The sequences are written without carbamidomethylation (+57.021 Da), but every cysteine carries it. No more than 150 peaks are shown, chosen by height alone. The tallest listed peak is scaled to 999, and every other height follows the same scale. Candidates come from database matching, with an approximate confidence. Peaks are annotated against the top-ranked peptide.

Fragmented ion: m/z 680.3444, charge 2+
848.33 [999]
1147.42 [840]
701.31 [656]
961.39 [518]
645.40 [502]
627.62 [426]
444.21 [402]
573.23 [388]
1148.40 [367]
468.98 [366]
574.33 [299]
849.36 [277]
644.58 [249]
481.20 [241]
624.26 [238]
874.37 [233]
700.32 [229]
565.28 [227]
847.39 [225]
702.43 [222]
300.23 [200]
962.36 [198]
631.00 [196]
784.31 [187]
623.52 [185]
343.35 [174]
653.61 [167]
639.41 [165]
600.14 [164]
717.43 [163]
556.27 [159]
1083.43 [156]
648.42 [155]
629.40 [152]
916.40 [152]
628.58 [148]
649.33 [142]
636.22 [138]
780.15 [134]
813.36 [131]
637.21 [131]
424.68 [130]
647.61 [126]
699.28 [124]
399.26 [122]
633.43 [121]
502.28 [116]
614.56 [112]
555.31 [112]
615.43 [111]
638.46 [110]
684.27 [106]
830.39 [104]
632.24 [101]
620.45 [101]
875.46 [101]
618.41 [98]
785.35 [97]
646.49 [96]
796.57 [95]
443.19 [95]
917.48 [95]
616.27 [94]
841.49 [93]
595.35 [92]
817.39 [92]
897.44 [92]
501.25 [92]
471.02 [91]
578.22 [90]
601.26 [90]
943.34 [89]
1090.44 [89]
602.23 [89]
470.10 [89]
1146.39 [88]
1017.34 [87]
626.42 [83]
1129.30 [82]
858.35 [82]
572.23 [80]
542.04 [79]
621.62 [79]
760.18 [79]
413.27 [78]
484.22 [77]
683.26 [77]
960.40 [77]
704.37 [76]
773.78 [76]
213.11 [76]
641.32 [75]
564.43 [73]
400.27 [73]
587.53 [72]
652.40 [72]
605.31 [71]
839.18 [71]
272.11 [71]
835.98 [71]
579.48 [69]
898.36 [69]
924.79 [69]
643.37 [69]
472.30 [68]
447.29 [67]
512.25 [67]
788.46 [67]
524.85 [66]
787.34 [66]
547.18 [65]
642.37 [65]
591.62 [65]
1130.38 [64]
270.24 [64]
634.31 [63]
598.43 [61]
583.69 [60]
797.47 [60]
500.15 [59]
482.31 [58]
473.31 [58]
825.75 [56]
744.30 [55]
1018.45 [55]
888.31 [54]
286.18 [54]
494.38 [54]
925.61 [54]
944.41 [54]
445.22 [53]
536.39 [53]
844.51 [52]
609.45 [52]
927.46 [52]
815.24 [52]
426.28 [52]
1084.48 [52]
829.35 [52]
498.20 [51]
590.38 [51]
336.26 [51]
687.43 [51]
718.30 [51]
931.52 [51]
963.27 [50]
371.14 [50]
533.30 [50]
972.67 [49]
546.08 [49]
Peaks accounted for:
ion	m/z
y(2) +TR[Label:13C(6)15N(4)]	286.18
y(4) +TG	444.21
y(5) +E	573.23
y(6) +Q	701.31
y(7) +M[Oxidation]	848.33
y(7)++	424.68
y(8) +I	961.39
y(8)++	481.20
y(9) +E	1090.44
y(10) +G	1147.42
b(2) +LV	213.11
b(3) +G	270.24
b(4) +E	399.26
b(5) +I	512.25
b(7) +M[Oxidation]Q	787.34
b(8) +E	916.40
y(6)-H2O	683.26
y(6)-NH3	684.27
b(6)-H2O	641.32
a(4)	371.14
a(5)	484.22
y(4) isotope	445.22
y(6) isotope	702.43
y(7) isotope	849.36
b(8) isotope	917.48
y(8) isotope	962.36
y(10) isotope	1148.40
Likeliest peptide: LVGEIM[Oxidation]QETGTR[Label:13C(6)15N(4)] 99%
Formula: C49[13C]6H96N12[15N]4O21S | Explained intensity: 33% | Backbone bonds with an ion: 8 of 11 | Protein match: Vigilin (HDLBP, Q00341) | Location: 244-255 | Taxon: Homo sapiens | Order not fixed by the main ion series: L1-V2, T9-G10, T11-R12

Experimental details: Sample: Homo sapiens. Experimental condition: strain: RPE-1; material: cell lysate; extract: GFP nanotrap immunoprecipitation; silac channels: GFP (light), GFP-SNX3 (medium), GFP-SNX12 (heavy). The enzyme used for digestion was trypsin. Instrument: LTQ Orbitrap Velos, CID. Fragment m/z values are accurate only to about 0.5.